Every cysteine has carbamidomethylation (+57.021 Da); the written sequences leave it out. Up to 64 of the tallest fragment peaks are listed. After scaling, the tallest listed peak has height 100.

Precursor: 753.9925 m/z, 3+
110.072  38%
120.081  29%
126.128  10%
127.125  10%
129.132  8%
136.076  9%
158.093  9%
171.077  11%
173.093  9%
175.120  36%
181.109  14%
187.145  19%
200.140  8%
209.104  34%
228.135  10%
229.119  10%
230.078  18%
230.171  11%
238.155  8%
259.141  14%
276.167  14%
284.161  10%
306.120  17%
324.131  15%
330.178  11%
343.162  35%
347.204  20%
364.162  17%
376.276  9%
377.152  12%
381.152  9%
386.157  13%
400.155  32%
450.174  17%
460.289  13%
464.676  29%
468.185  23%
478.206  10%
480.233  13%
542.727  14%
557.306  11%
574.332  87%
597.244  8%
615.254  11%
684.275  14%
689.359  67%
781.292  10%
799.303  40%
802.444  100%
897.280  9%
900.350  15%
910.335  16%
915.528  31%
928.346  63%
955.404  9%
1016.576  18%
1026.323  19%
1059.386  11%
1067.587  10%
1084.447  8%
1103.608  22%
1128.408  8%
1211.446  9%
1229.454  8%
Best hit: HADGSFS[+79.9663]DEMSTILDNLATR
Confidence: high
Chemical formula: C90H143N26O38PS
Calculated monoisotopic mass: 2258.9515 Da
Error: +1.8 ppm
Backbone bonds with an ion: 17 of 19
Organism: Mus musculus
Neutral mass: 2258.956 Da
Labelled peaks: y_1 175.120 | y_2 276.167 | y_3 347.204 | y_4 460.289 | y_5 574.332 | y_6 689.359 | y_7 802.444 | y_8 915.528 | y_9 1016.576 | y_10 1103.608 | b_2 209.104 | b_3 324.131 | b_4 381.152 | b_5 468.185 | b_6 615.254 | b_8 897.280 | b_9 1026.323 | y_1-NH3 158.093 | y_2-NH3 259.141 | y_3-NH3 330.178 | y_5-NH3 557.306 | b_3-H2O 306.120 | b_5-H2O 450.174 | b_6-H2O 597.244 | b_7-H3PO4 684.275 | b_8-H3PO4 799.303 | b_8-H3PO4++ 400.155 | b_9-H3PO4 928.346 | b_9-H3PO4++ 464.676 | b_10-H3PO4 1059.386 | a_2 181.109 | AT internal 173.093 | NL-CO internal 200.140 | NL internal 228.135 | LD internal 229.119 | DN internal 230.078 | LDN internal 343.162 | imm. H 110.072 | imm. F 120.081

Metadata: organism=Mus musculus. Sample details: strain: C57BL/6J; material: pancreatic islets.